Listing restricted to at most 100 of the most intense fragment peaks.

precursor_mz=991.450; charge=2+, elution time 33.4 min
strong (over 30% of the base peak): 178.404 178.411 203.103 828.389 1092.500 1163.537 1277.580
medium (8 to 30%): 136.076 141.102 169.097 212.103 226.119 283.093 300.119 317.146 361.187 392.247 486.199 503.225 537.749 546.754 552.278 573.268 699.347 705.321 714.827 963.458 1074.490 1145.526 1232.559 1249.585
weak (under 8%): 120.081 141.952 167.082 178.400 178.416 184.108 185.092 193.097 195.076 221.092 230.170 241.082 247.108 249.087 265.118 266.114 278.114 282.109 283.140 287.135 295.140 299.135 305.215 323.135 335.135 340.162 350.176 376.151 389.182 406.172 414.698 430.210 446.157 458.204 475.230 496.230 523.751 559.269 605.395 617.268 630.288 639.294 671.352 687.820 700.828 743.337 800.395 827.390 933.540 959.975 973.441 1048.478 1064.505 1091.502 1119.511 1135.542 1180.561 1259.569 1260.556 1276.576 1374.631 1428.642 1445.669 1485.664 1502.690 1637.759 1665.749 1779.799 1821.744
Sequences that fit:
#1 (tmtpro)-SC(cam)FEYTANPAGYNPS (0.99)
Modified residues: a TMTpro tag on the N-terminus and carbamidomethylation on C2
Chemical formula: C81[13C]7H125N19[15N]2O29S
Cleavages seen: 12 of 14
Organism: Homo sapiens
Measured neutral mass: 1980.885 Da
Termini: one end was not made by the enzyme
Peak labels: 120.081 = immonium F | 136.076 = immonium Y | 141.102 = int. PA-CO | 169.097 = int. PA | 184.108 = int. NP-CO | 185.092 = y2-H2O | 193.097 = int. GY-CO | 203.103 = y2 | 212.103 = int. NP | 221.092 = int. GY | 226.119 = int. PAG | 247.108 = int. YT-H2O | 265.118 = int. YT | 278.114 = int. YN | 283.140 = int. ANP | 287.135 = int. TAN | 299.135 = y3-H2O | 300.119 = y3-NH3 | 305.215 = intact tag | 317.146 = y3 | 335.135 = int. GYN | 340.162 = int. NPAG | 389.182 = int. PAGY | 392.247 = b1 | 406.172 = int. AGYN | 503.225 = int. PAGYN | 552.278 = b2 | 671.352 = a3 | 699.347 = b3 | 705.321 = y7 | 800.395 = a4 | 828.389 = b4 | 973.441 = b5-H2O | 1064.505 = a6 | 1074.490 = b6-H2O | 1092.500 = b6 | 1135.542 = a7 | 1145.526 = b7-H2O | 1163.537 = b7 | 1249.585 = a8 | 1259.569 = b8-H2O | 1260.556 = b8-NH3 | 1277.580 = b8 | 1374.631 = b9 | 1428.642 = b10-NH3 | 1445.669 = b10 | 1485.664 = b11-NH3 | 1502.690 = b11 | 1637.759 = a12 | 1665.749 = b12 | 1779.799 = b13

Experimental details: Species of origin: Homo sapiens. Sample details: strain: HCT116; material: cell lysate; extract: soluble fraction after 48-58 °C heat gradient; multiplexed treatments: water control, O-acetyl-ADP-ribose, ADP-ribose, nicotinamide, NAD, AMP (1 mM each). Digestion of the proteins employed trypsin. Measured on Orbitrap Fusion Lumos (HCD).